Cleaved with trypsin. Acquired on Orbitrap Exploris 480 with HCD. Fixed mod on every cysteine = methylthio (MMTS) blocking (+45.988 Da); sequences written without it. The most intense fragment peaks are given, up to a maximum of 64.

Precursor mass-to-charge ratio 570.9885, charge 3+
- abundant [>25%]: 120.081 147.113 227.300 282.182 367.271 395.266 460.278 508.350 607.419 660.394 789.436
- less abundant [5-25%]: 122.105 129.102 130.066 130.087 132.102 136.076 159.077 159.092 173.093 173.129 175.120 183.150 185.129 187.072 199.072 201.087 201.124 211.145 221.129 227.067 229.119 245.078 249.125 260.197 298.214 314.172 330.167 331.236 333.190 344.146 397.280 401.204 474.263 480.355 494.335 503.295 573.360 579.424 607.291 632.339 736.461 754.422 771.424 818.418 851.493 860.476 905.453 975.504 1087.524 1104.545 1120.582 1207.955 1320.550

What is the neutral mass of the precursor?
The expression (m/z − 1.00728) × 3 evaluates to 1709.944 Da.

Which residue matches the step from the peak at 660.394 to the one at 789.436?
The gap amounts to 129.042; the matching residue is glutamate (E) at residue mass 129.043.

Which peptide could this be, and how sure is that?
PIALIVEDAESIEAIK
Est. probability: 0.99
Close rivals: -

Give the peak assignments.
147.113 (y1 +K), 260.197 (y2 +I), 331.236 (y3 +A), 460.278 (y4 +E), 573.360 (y5 +I), 660.394 (y6 +S), 789.436 (y7 +E), 860.476 (y8 +A), 975.504 (y9 +D), 1104.545 (y10 +E), 211.145 (b2 +PI), 282.182 (b3 +A), 395.266 (b4 +L), 508.350 (b5 +I), 607.419 (b6 +V), 736.461 (b7 +E), 851.493 (b8 +D), 129.102 (y1-H2O), 130.087 (y1-NH3), 771.424 (y7-H2O), 1087.524 (y10-NH3), 1120.582 (b11-H2O), 183.150 (a2), 367.271 (a4), 480.355 (a5), 579.424 (a6), 159.077 (internal DA-CO), 173.093 (internal AE-CO), 173.129 (internal SI-CO), 185.129 (internal IA), 187.072 (internal DA), 201.087 (internal AE), 201.124 (internal SI), 227.067 (internal ED-H2O), 229.119 (internal VE), 245.078 (internal ED), 298.214 (internal IAL), 314.172 (internal IEA), 330.167 (internal ESI), 344.146 (internal VED), 397.280 (internal ALIV), 401.204 (internal AESI)

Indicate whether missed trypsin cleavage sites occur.
No missed sites.

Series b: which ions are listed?
b2, b3, b4, b5, b6, b7 and b8.

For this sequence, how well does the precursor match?
Theoretical m/z = 570.9890, thus error = -0.8 ppm.